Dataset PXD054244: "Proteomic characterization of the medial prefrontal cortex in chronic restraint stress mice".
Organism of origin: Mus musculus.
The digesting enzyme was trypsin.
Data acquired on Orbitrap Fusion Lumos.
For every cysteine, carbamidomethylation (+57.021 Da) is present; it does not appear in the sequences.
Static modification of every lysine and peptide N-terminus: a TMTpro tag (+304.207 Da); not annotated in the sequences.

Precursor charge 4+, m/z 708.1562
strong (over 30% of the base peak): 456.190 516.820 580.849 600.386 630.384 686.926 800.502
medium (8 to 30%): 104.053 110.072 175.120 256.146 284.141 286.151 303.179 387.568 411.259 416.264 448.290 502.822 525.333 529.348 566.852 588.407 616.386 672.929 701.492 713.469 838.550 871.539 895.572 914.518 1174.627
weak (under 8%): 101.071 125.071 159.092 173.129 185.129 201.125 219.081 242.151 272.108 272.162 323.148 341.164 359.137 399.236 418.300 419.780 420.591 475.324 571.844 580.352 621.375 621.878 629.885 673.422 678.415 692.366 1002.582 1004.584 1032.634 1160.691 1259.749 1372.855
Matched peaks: 175.120 y1 +R, 303.179 y2 +Q, 416.264 y3 +L, 529.348 y4 +L, 600.386 y5 +A, 713.469 y6 +L, 800.502 y7 +S, 871.539 y8 +A, 1002.582 y9 +M, 1174.627 y11 +GD, 418.300 b1 +I, 475.324 b2 +G, 588.407 b3 +L, 701.492 b4 +I, 838.550 b5 +H, 419.780 b5²⁺, 895.572 b6 +G, 448.290 b6²⁺, 1032.634 b7 +H, 516.820 b7²⁺, 1160.691 b8 +Q, 580.849 b8²⁺, 387.568 b8³⁺, 1259.749 b9 +V, 630.384 b9²⁺, 420.591 b9³⁺, 1372.855 b10 +I, 686.926 b10²⁺, 914.518 b14²⁺, 286.151 y2-NH3, 399.236 y3-NH3, 571.844 b8-H2O²⁺, 621.375 b9-H2O²⁺, 678.415 b10-NH3²⁺, 173.129 int SL-CO, 185.129 int LA, 201.125 int SL, 242.151 int LQ, 256.146 int PW-CO, 272.162 int ASL, 284.141 int PW, 323.148 int GHQ, 341.164 int PWG, 359.137 int WGD, 456.190 int PWGD, 101.071 immonium Q, 104.053 immonium M, 110.072 immonium H, 159.092 immonium W, 621.878 b9-H2O²⁺+i
Putative IDs:
#1 IGLIHGHQVIPWGDMASLALLQR	confident
Modified residues: only the fixed ones
Monoisotopic mass: 2828.5808 Da
Explained intensity: 84%
Bond coverage: 20 of 22
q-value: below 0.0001
Protein match: Vacuolar protein sorting-associated protein 29 (Vps29, Q9QZ88)
Location: 82-104
Order not fixed by the main ion series: P11-W12, G13-D14